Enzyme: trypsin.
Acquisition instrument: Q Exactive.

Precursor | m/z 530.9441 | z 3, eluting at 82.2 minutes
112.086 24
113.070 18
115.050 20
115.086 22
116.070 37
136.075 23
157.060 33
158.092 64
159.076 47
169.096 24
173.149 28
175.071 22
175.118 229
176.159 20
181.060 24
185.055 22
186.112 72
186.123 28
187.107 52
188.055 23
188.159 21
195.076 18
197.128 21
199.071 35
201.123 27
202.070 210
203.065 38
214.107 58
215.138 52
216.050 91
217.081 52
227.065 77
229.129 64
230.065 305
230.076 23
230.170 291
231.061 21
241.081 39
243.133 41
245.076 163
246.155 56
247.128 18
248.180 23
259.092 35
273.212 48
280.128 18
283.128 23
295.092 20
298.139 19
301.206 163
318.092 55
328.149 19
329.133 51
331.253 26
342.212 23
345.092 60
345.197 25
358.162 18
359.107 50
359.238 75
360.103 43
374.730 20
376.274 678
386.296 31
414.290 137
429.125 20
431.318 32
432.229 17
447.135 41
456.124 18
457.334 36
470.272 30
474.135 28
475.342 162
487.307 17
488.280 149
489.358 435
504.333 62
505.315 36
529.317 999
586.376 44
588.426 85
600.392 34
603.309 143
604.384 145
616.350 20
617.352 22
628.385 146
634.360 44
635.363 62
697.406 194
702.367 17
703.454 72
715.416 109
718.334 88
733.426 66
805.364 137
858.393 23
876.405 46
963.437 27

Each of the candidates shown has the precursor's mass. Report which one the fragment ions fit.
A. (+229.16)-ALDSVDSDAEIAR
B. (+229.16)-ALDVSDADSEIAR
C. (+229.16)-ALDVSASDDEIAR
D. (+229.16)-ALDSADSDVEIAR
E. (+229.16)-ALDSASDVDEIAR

Answer: C

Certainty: 99%
Peak identities: 112.09 immonium R-NH3; 158.09 y1-NH3; 175.12 y1; 229.13 y2-NH3; 230.17 tag ion; 246.16 y2; 273.21 a1; 301.21 b1; 318.09 SDD internal; 342.21 y3-NH3; 358.16 DEI internal; 359.24 y3; 360.10 DDE internal; 386.30 a2; 414.29 b2; 447.14 SDDE internal; 470.27 y4-H2O; 488.28 y4; 529.32 b3; 600.39 a4; 603.31 y5; 628.39 b4; 697.41 b5-H2O; 715.42 b5; 718.33 y6; 805.36 y7; 858.39 y8-H2O; 876.41 y8; 963.44 y9